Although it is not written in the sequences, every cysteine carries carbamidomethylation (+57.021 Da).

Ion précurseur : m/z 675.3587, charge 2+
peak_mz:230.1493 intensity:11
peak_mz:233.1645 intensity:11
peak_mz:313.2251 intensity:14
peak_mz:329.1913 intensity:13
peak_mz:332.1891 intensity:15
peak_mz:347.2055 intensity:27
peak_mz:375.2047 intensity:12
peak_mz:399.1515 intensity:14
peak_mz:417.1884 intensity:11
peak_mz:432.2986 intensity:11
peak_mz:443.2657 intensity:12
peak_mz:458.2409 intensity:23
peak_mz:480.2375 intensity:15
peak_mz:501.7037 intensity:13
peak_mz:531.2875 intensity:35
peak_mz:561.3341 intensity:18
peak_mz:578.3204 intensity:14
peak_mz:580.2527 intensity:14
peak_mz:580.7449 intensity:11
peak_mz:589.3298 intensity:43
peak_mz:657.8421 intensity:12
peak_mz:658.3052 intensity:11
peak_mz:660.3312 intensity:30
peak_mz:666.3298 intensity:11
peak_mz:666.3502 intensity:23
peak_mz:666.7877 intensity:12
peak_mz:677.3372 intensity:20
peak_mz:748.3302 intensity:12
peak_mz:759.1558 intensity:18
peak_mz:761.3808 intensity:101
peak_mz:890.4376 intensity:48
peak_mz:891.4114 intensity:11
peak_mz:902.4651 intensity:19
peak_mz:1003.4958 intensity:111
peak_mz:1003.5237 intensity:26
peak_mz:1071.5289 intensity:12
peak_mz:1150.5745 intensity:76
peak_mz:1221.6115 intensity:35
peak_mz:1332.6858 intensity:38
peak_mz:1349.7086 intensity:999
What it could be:
1) KAFLETEGVEAR, probability 0.99
Mods: none
Calculated monoisotopic mass: 1348.6987 Da
Intensity explained: 80%
Cleavages seen: 8 of 11
Order not fixed by the main ion series: G8-V9, E10-R12
Peak annotations:
ion	m/z
p	1349.7086
y9	1003.4958
y7	761.3808
y10	1150.5745
y8	890.4376
b5	589.3298
y11	1221.6115
y5	531.2875
y6	660.3312
b3	347.2055
p-H2O++	666.3502
b3-H2O	329.1913
y3	375.2047
b4-NH3	443.2657

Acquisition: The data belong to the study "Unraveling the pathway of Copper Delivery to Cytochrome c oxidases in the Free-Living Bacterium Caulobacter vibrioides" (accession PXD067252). Taxonomy: Caulobacter vibrioides NA1000. The sample: strain: NA1000; material: whole cells. Enzymatic digestion was performed using trypsin. MS instrument: timsTOF Pro.